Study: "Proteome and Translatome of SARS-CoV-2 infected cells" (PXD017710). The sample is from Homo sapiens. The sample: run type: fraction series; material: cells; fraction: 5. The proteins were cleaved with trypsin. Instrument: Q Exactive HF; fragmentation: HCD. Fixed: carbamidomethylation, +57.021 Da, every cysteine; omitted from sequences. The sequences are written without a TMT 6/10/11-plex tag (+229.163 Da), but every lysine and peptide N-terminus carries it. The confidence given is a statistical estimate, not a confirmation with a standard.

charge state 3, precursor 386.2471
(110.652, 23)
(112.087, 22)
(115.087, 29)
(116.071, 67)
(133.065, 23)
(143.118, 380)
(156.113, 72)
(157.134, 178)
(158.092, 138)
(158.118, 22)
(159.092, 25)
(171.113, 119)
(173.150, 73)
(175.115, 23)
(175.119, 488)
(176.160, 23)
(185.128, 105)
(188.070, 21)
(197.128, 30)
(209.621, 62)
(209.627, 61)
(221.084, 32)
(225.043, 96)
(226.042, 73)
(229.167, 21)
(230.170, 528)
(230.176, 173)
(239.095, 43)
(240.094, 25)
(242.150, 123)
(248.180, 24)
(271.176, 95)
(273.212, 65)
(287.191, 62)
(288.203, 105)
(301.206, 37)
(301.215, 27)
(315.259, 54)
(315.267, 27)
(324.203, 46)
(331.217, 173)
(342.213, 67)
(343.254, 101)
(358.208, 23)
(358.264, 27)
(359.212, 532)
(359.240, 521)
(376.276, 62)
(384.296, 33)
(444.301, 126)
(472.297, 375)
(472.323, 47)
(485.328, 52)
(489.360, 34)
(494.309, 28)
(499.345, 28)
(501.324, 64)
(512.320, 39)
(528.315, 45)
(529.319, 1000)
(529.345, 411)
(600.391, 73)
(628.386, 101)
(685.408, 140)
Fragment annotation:
  175.119 y1 +R
  288.203 y2 +L
  359.240 y3 +A
  472.323 y4 +I
  529.345 y5 +G
  359.212 b1 +E
  472.297 b2 +L
  529.319 b3 +G
  628.386 b4 +V
  685.408 b5 +G
  158.092 y1-17
  271.176 y2-17
  342.213 y3-17
  512.320 y5-17
  331.217 a1
  444.301 a2
  501.324 a3
  600.391 a4
  143.118 internal-LG-28
  157.134 internal-IA-28
  171.113 internal-LG
  185.128 internal-IA
  242.150 internal-GIA
  112.087 immonium R-17
  230.170 cleaved tag
First choice: ELGVGIALR, 99%
PTMs: only the fixed ones; Formula: C49[13C]4H94N13[15N]O14; Calculated mass: 1155.7178 Da; Intensity explained: 77%; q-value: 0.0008; Residues the ladder does not order: none